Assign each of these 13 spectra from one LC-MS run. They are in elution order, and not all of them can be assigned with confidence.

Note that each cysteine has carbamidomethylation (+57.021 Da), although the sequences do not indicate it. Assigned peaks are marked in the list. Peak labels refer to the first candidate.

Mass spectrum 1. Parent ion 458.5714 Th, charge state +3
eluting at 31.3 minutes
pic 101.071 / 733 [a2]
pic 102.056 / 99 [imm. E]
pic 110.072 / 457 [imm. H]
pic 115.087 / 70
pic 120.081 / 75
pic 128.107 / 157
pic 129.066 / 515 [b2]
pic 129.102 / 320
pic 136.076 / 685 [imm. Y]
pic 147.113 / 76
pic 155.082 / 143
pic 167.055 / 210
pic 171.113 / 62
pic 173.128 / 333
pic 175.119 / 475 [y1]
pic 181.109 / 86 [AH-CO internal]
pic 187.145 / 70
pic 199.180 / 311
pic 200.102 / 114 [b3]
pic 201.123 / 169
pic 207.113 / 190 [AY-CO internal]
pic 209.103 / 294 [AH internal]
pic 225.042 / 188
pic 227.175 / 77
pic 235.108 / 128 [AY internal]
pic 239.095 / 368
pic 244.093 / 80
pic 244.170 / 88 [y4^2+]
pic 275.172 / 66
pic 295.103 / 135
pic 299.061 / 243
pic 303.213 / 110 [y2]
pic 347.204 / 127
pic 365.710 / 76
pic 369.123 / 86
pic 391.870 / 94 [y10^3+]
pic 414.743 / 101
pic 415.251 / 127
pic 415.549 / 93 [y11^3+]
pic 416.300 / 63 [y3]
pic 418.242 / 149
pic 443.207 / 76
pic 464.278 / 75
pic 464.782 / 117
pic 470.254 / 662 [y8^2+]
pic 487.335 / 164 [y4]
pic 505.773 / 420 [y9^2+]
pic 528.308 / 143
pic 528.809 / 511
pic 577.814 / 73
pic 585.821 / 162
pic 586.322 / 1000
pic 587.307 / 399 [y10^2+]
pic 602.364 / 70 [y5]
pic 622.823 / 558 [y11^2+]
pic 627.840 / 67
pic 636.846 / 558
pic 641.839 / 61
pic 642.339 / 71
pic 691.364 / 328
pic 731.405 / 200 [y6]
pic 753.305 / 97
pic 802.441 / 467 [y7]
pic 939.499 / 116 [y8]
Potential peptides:
1. GAAYAHAEDAIKR via the M+1 peak, 99%

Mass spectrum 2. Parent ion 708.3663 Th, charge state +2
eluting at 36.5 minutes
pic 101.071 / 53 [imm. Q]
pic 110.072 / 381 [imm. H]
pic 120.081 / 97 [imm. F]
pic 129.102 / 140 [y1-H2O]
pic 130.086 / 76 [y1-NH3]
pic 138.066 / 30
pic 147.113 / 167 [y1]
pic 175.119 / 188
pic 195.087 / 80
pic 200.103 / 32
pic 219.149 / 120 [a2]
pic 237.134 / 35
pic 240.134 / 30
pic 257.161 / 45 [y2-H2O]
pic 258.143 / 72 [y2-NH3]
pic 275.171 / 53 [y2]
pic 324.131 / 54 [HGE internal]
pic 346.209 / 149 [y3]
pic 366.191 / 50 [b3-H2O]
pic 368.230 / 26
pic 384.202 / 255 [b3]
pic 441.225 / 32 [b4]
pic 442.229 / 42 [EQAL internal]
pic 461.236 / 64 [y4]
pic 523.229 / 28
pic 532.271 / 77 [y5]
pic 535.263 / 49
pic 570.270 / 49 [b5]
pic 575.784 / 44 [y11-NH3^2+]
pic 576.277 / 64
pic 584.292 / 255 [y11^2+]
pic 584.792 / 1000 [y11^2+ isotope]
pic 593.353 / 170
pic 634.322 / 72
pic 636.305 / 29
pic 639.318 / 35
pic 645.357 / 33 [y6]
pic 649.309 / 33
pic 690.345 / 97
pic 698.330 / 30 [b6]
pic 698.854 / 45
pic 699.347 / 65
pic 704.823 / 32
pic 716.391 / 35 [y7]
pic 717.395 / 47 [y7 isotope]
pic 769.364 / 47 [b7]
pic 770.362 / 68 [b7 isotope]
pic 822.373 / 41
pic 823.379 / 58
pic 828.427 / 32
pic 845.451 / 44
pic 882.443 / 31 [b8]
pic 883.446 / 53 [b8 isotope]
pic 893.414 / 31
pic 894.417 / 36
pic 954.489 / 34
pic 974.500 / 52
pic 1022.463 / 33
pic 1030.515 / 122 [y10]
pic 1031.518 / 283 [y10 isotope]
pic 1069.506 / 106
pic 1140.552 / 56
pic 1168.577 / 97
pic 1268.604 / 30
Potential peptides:
1. FVHGEQALADAQK via the M+2 peak, 99%

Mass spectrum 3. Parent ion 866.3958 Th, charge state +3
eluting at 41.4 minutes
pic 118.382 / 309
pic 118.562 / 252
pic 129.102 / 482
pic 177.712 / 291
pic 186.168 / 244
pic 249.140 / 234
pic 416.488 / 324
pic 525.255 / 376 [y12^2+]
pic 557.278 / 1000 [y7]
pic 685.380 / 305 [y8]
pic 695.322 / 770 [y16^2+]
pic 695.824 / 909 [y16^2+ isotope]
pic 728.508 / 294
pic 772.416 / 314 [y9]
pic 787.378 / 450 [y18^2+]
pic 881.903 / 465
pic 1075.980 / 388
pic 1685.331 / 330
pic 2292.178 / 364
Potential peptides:
1. TSEKDSWTSPSPGADGGYSKPGGGGGR via the M+2 peak, 60%
2. other, 40%

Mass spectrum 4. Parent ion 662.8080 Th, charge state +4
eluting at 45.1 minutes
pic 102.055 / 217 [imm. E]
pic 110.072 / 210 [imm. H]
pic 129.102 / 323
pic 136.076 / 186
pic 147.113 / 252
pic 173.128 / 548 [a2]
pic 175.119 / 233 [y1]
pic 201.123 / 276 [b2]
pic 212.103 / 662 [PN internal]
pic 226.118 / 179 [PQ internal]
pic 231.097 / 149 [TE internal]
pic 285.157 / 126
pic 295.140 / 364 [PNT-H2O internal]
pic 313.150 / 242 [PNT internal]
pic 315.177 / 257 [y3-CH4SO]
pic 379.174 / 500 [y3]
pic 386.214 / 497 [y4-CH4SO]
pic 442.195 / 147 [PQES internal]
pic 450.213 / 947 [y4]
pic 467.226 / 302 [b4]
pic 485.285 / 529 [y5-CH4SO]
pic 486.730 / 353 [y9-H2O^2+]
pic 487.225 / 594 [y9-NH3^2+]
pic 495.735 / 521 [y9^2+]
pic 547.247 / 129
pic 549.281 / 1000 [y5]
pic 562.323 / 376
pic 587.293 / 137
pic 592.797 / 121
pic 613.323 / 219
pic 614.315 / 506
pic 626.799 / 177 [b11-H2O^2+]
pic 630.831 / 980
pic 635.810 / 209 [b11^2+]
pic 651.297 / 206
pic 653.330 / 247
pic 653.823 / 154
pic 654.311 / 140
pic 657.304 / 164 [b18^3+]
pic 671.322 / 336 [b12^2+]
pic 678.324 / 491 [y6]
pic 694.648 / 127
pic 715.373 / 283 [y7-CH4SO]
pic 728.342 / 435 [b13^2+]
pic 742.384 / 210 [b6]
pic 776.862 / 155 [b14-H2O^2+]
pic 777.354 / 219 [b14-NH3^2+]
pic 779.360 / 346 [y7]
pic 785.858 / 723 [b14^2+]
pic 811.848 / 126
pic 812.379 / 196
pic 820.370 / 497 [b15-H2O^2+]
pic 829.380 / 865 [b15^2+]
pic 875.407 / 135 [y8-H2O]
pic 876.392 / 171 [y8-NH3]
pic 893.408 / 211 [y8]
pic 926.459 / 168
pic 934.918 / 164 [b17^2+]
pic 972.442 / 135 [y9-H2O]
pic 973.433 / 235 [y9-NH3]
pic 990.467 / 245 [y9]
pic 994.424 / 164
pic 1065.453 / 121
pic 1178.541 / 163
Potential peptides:
1. SLEHFKPQESSANDSPNTEVAGM[Oxidation]R via the M+1 peak, 99%

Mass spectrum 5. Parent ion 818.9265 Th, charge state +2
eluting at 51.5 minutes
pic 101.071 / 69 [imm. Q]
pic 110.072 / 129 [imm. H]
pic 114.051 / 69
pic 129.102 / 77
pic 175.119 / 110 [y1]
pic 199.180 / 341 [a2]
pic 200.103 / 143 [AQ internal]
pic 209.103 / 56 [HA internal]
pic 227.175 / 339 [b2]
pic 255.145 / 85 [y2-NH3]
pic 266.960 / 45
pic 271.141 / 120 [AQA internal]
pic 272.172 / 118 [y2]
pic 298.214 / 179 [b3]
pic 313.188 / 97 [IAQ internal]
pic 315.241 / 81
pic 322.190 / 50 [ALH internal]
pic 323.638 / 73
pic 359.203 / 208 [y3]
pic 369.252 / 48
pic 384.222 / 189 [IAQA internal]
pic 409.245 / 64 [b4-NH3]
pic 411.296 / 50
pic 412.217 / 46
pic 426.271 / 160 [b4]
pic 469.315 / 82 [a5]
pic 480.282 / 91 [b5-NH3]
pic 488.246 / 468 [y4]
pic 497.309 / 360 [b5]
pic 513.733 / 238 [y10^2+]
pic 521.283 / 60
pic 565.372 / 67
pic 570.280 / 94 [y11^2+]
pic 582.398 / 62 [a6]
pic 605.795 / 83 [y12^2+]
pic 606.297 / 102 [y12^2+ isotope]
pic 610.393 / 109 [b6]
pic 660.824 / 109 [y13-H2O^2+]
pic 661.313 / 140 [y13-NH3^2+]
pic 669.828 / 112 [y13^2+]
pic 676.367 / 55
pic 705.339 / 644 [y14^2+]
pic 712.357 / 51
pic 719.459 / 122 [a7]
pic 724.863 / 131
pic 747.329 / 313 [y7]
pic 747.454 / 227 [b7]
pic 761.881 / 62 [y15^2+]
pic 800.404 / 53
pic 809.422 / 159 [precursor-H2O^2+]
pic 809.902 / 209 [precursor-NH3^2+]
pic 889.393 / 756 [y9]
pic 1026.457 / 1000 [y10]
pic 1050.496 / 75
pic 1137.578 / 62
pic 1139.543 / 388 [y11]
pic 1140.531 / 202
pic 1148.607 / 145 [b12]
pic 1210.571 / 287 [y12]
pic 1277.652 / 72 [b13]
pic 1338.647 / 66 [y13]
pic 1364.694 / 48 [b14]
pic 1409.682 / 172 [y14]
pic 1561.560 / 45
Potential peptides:
1. LIAQALHAAGSDESPR via the M+1 peak, 99%

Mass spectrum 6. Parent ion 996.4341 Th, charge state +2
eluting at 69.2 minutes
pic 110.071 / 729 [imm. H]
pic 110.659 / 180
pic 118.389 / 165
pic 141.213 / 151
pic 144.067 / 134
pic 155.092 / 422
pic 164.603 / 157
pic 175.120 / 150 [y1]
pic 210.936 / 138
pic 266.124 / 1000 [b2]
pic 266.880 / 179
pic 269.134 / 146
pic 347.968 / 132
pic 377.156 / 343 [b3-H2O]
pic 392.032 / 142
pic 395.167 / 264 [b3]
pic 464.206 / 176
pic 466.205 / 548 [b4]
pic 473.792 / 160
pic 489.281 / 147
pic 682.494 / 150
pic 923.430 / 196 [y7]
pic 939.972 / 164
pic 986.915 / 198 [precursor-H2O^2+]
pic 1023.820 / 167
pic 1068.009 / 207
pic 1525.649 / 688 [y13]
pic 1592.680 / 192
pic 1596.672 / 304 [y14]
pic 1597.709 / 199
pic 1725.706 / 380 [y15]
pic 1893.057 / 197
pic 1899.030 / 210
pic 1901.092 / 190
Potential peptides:
1. HQEAPSTSDDWVNDFSR via the M+1 peak, 90%

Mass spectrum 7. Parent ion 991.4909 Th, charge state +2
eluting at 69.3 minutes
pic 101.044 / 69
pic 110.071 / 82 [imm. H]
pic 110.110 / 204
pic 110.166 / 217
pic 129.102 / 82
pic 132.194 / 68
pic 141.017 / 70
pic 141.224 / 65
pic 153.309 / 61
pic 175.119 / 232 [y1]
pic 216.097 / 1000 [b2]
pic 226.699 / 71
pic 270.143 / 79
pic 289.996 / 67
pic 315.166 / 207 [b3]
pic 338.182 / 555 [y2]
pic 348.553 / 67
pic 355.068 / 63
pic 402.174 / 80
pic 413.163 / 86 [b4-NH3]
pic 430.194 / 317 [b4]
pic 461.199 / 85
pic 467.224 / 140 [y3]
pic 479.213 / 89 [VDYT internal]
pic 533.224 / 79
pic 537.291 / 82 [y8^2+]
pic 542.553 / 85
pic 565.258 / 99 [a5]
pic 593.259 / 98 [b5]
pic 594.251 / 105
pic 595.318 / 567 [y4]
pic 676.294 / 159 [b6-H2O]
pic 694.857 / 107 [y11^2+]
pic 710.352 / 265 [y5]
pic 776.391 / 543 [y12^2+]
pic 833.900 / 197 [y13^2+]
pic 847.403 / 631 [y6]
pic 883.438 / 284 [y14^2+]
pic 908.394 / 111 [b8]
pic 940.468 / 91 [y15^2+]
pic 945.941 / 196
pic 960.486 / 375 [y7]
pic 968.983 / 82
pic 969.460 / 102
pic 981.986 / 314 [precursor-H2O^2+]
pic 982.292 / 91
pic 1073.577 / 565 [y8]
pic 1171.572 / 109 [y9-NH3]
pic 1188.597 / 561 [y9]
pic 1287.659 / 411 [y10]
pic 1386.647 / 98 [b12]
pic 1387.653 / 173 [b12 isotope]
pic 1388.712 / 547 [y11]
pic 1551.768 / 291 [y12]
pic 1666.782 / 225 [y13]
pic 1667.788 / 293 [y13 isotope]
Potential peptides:
1. TNVDYTVDLLHDKEYR via the M+1 peak, 99%

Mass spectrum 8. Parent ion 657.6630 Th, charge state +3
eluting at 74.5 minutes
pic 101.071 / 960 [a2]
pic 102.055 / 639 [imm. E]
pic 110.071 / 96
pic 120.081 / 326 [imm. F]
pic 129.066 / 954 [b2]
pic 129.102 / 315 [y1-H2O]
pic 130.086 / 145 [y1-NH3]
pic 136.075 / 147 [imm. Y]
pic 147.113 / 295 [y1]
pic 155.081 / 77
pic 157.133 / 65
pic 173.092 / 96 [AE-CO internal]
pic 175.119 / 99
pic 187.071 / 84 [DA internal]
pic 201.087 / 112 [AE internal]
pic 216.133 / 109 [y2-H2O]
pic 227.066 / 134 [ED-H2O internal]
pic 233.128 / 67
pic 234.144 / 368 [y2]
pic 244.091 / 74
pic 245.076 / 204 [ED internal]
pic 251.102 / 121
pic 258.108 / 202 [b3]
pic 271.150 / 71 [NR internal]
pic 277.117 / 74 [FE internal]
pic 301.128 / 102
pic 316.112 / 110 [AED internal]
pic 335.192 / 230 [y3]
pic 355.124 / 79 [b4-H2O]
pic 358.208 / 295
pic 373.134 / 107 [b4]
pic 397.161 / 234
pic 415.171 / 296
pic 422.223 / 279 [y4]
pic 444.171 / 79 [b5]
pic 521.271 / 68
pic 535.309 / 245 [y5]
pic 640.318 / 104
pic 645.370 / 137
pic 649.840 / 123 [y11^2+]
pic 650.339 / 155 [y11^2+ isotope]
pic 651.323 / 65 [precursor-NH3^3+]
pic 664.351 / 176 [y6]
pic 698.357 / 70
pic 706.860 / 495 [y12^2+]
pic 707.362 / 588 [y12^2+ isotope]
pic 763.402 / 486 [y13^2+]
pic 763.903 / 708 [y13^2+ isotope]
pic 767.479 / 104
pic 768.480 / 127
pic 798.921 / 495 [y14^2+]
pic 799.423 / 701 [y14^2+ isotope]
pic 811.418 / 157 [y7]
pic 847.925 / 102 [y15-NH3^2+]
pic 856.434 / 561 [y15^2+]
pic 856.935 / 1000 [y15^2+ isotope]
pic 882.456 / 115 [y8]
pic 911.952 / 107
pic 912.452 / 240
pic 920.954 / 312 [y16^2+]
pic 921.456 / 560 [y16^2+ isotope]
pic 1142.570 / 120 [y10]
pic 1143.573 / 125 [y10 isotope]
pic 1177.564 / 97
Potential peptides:
1. GAEDALNRPYAFELSTSK via the M+2 peak, 99%

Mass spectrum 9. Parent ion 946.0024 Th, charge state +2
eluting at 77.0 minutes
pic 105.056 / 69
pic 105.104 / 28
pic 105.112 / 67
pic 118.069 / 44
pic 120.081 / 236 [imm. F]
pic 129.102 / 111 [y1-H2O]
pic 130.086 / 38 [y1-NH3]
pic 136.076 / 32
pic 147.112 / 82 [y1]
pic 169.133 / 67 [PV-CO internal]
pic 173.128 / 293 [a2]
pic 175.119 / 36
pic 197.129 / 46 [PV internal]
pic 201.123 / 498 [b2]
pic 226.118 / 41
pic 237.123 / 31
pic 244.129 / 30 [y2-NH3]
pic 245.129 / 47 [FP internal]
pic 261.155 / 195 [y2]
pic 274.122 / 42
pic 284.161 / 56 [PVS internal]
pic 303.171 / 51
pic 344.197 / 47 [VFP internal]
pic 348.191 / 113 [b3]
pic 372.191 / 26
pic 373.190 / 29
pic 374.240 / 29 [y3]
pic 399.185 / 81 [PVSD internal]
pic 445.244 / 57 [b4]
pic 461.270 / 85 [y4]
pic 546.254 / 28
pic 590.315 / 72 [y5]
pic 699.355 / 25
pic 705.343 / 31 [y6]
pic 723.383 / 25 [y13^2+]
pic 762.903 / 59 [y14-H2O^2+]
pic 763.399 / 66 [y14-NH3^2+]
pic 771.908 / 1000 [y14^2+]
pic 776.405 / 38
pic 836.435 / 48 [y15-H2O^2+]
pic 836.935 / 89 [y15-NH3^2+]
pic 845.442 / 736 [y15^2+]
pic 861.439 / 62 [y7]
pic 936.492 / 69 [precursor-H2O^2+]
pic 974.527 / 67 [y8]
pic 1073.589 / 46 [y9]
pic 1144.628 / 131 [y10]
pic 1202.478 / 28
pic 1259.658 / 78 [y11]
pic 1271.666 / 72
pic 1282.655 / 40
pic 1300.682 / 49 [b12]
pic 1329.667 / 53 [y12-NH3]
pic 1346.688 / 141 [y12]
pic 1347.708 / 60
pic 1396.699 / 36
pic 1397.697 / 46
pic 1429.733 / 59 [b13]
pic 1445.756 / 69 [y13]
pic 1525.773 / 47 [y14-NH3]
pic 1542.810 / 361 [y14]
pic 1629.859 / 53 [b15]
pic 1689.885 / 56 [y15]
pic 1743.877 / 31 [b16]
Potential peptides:
1. TVFPVSDAVIRDESLNK via the M+1 peak, 99%

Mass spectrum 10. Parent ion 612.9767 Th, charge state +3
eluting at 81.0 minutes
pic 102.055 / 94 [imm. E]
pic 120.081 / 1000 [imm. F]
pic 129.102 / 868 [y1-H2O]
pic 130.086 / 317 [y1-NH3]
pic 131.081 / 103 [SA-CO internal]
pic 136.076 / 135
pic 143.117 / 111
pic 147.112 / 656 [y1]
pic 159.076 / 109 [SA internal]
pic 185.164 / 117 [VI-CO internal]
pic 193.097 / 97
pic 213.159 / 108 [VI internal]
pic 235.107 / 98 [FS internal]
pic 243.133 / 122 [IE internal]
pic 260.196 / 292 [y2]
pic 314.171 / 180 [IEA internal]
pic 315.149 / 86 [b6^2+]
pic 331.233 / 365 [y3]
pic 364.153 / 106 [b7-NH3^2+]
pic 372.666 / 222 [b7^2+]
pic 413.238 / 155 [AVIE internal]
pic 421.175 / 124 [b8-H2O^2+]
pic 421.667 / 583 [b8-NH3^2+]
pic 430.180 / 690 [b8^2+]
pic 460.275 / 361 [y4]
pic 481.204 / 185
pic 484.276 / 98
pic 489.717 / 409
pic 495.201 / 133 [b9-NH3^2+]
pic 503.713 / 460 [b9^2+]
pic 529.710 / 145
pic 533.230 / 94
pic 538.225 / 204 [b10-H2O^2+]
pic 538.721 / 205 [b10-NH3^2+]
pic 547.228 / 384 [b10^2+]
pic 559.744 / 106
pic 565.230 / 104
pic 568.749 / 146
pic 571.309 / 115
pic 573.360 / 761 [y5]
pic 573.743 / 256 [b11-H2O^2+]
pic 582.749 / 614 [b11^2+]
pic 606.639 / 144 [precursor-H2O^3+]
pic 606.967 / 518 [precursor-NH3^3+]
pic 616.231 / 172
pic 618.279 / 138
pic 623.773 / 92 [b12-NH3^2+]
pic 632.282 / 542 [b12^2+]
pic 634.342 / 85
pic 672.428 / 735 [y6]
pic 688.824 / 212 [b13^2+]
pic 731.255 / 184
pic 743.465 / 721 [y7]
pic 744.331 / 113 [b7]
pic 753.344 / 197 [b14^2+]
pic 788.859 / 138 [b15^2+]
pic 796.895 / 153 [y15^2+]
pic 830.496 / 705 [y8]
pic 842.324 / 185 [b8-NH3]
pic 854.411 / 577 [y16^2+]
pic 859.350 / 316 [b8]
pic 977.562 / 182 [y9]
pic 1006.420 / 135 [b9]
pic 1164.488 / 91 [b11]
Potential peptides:
1. KDGRGDDDFSAVIEALK via the M+1 peak, 99%

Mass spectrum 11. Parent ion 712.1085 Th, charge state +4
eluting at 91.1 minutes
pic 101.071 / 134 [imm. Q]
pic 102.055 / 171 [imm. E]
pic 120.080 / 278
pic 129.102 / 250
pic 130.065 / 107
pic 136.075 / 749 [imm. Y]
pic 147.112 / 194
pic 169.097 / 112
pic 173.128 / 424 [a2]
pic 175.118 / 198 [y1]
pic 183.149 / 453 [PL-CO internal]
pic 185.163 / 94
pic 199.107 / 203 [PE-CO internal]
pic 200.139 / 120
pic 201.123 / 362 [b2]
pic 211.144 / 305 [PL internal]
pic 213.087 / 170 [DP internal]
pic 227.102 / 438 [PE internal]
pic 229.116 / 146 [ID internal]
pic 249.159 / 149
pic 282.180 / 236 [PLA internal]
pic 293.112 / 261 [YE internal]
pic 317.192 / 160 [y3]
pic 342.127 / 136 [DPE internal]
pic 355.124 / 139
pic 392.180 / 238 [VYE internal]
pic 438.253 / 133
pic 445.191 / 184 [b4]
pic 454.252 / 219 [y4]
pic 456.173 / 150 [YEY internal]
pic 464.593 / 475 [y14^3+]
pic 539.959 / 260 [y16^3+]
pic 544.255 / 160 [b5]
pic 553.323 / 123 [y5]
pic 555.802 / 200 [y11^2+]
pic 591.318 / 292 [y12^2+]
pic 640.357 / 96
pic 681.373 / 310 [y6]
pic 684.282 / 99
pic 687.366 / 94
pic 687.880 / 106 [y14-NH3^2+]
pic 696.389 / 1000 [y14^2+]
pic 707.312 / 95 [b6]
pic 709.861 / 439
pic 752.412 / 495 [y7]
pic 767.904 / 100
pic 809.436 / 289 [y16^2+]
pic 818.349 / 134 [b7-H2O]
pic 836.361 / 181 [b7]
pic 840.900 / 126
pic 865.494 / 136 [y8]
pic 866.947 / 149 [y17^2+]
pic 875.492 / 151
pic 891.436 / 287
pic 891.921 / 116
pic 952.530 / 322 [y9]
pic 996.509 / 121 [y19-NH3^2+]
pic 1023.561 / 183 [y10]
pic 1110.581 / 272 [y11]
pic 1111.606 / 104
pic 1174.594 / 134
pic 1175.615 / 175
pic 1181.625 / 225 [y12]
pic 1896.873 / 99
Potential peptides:
1. SLEDVYEYIDPEPLASASIAQVHAAR via the M+1 peak, 99%

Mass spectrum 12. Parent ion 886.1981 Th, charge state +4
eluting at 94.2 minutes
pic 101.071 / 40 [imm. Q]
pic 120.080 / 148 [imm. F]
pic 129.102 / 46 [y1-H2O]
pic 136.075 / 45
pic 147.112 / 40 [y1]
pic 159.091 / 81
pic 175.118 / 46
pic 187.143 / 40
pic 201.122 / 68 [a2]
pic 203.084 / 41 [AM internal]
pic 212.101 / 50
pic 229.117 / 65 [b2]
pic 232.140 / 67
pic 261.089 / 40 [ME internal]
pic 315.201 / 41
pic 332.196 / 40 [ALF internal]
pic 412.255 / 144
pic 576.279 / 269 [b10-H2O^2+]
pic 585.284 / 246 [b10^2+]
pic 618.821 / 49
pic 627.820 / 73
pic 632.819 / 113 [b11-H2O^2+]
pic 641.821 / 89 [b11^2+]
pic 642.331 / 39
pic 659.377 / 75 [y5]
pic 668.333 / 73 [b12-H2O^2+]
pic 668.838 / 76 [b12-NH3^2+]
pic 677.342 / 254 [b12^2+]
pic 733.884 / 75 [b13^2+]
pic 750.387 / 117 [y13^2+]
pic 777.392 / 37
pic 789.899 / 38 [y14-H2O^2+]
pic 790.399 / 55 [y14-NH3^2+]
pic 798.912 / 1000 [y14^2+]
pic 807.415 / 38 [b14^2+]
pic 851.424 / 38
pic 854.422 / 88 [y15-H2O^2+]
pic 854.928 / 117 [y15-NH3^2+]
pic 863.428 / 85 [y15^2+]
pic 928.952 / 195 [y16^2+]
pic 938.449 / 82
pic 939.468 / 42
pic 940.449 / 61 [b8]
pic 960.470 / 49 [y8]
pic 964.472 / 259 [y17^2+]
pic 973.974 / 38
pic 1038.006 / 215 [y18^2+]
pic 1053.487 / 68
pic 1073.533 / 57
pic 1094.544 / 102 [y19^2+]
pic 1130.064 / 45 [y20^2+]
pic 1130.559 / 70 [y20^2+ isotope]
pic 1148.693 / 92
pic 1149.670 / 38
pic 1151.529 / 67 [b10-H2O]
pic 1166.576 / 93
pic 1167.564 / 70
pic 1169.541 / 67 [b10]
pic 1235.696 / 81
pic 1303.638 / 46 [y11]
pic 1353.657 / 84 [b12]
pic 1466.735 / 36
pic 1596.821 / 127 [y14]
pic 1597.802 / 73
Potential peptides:
1. DLVQSHM[Oxidation]LQTIALFAMEPPVTLEGEDIRNEK via the M+1 peak, 90%
2. DLVQSH[Oxidation]MLQTIALFAMEPPVTLEGEDIRNEK via the M+1 peak, 10%

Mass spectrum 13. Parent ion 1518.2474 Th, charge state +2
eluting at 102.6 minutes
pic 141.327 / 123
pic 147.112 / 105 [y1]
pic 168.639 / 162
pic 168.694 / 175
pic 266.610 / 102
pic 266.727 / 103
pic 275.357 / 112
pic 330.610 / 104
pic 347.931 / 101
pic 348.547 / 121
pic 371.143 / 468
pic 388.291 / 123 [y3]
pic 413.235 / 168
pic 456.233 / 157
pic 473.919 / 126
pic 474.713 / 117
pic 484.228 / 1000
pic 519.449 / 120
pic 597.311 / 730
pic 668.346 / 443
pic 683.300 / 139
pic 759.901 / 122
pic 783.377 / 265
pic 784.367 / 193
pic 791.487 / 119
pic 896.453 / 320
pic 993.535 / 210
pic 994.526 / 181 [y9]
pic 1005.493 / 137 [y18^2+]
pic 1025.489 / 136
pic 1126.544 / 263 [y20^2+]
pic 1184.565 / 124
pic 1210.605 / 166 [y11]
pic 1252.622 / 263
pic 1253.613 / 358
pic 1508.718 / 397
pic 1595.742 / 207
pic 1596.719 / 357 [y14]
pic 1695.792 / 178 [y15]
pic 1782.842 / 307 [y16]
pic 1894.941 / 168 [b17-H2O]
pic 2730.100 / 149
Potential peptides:
1. LEELLADLENLSVEEQSEGQ[Deamidated]SAFDKLK, 60%
2. LEELLADLENLSVEEQ[Deamidated]SEGQSAFDKLK, 10%
3. other, 30%

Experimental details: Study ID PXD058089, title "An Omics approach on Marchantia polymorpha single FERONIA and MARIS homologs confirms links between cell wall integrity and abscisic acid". Species of origin: Marchantia polymorpha. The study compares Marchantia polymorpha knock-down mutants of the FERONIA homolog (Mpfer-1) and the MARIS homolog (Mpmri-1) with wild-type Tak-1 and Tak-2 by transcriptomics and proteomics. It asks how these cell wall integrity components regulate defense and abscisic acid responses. Sample conditions: run type: fraction series; material: thallus with rhizoids; pooled conditions: Tak-1, Tak-2, Mpfer-1, Mpmri-1; extract: strong cation exchange fractionation; fraction: SCX fraction 8. Digestion enzyme: trypsin. Acquisition details: instrument Q Exactive Plus, fragmentation HCD.